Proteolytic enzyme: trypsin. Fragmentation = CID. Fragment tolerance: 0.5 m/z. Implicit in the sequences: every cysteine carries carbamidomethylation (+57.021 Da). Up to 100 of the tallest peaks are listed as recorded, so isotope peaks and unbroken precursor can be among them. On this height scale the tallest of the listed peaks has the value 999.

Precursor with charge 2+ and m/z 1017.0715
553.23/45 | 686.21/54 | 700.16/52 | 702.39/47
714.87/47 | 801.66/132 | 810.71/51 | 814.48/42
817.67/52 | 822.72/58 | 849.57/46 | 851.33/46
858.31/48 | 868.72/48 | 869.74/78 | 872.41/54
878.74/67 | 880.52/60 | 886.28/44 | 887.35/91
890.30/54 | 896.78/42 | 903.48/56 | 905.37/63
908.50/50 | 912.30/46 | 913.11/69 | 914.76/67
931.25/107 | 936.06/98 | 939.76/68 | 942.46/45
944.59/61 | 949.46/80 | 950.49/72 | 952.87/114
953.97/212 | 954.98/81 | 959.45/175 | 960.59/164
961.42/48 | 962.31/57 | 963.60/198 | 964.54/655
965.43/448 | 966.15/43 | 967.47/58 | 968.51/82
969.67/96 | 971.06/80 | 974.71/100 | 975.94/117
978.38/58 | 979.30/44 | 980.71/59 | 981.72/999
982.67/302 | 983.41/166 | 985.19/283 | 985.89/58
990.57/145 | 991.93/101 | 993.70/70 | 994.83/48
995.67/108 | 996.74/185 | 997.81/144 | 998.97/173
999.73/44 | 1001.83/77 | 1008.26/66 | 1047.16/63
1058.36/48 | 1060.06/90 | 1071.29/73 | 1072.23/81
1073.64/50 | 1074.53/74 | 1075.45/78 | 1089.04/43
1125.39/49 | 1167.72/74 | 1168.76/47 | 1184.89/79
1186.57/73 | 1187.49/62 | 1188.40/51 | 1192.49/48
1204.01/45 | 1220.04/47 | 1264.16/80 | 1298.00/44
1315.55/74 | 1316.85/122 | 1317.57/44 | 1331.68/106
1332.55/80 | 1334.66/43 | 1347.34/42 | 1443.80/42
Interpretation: YLLAEKENLSATLQQLAK (90%)
Molecular formula: C91H153N23O29
Monoisotopic mass: 2032.1205 Da
Mass error: +3.9 ppm
Intensity explained: 5%
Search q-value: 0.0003
Residues the ladder does not order: Y1-E5, K6-L9, T12-K18
Fragment assignments:
m/z 801.66: y7
m/z 872.41: y8 +A
m/z 959.45: y9 +S
m/z 1443.80: y13
m/z 1074.53: b9